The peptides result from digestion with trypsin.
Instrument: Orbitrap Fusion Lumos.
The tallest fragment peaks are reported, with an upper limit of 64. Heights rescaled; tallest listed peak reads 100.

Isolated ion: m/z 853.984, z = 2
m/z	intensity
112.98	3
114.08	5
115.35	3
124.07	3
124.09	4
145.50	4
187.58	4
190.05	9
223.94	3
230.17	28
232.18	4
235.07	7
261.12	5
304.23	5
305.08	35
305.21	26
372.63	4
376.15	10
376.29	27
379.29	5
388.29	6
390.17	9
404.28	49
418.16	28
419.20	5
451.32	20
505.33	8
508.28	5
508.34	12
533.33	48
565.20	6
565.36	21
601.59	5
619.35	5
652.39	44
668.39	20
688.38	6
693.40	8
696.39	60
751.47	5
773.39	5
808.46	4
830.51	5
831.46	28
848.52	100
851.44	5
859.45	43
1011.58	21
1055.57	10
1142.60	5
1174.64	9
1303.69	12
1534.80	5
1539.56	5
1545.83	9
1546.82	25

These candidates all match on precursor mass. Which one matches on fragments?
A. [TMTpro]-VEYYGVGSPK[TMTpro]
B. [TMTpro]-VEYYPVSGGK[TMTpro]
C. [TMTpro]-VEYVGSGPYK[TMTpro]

Choose B, [TMTpro]-VEYYPVSGGK[TMTpro].

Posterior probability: 0.99
Ion assignments:
  261.12 internal YP
  305.21 cleaved tag
  376.29 a1
  404.28 b1
  451.32 y1
  505.33 a2
  508.34 y2
  533.33 b2
  565.36 y3
  652.39 y4
  668.39 a3
  696.39 b3
  751.47 y5
  830.51 y6-H2O
  831.46 a4
  848.52 y6
  859.45 b4
  1011.58 y7
  1055.57 b6
  1142.60 b7
  1174.64 y8
  1303.69 y9